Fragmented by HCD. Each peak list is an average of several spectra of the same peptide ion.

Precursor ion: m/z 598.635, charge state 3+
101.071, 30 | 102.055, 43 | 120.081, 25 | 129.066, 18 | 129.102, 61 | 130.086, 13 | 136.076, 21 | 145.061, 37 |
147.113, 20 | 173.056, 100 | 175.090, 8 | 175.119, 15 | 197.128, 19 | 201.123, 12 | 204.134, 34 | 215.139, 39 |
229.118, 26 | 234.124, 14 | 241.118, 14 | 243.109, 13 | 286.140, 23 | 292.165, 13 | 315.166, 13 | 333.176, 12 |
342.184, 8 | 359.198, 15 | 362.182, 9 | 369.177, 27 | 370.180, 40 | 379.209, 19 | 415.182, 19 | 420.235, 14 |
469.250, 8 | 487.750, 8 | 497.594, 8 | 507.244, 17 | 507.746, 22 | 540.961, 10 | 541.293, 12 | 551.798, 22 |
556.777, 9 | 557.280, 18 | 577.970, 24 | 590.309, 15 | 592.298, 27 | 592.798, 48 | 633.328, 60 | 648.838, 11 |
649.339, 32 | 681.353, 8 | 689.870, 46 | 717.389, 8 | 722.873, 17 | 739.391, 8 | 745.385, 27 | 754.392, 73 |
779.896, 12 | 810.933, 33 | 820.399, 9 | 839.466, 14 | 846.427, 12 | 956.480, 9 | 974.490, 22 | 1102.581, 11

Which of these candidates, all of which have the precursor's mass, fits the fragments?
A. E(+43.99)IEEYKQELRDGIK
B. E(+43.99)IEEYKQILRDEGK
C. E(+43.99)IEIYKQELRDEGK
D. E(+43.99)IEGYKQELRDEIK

Selected: C, E(+43.99)IEIYKQELRDEGK. b and y ions matched in the spectrum: 4 for A, 8 for B, 14 for C and 4 for D.

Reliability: 98%
Annotation: y1 (147.113) | y2 (204.134) | y3 (333.176) | y6 (717.389) | y6++ (359.198) | y7 (846.427) | y8 (974.490) | y8++ (487.750) | y9 (1102.581) | y9++ (551.798) | y10++ (633.328) | y11++ (689.870) | y12++ (754.392) | y13++ (810.933) | y13+++ (540.961) | y1-H2O (129.102) | y1-NH3 (130.086) | y3-H2O (315.166) | y8-H2O (956.480) | y11-NH3++ (681.353) | y12-H2O++ (745.385) | Q immonium (101.071) | E immonium (102.055) | Y immonium (136.076) | y13+++ M+1 (541.293)